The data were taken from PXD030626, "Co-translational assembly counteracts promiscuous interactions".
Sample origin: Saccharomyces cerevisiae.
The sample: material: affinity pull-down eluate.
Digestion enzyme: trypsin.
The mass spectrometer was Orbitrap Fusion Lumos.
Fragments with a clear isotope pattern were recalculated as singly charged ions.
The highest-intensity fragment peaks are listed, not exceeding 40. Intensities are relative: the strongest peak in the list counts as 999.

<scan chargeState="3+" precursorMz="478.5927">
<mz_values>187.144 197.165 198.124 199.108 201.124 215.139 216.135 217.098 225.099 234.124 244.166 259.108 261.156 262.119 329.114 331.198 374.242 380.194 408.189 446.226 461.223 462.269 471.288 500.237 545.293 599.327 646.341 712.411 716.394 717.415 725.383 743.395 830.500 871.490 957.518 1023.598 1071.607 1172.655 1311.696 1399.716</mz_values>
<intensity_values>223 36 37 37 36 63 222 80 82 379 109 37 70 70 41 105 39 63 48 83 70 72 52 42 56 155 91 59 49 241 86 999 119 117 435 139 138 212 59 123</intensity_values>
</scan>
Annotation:
743.395 → y7
234.124 → a2
187.144 → internal TI-28
216.135 → internal SK
1172.655 → y11
1071.607 → y10
871.490 → y8
244.166 → y2
331.198 → y3
646.341 → y6
725.383 → y7-18
446.226 → y4
262.119 → b2
215.139 → internal TI
545.293 → y5
500.237 → internal PTVDS
198.124 → internal SK-18
199.108 → internal PT
201.124 → internal IS
Possible identities:
- NFTISKPTVDSPK (high, 99%)
Modified residues: none
Theoretical neutral mass: 1432.7562 Da
Intensity explained: 60%
Cleavages seen: 9 of 12
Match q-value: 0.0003
From protein: Nucleoporin NUP159 (NUP159, P40477)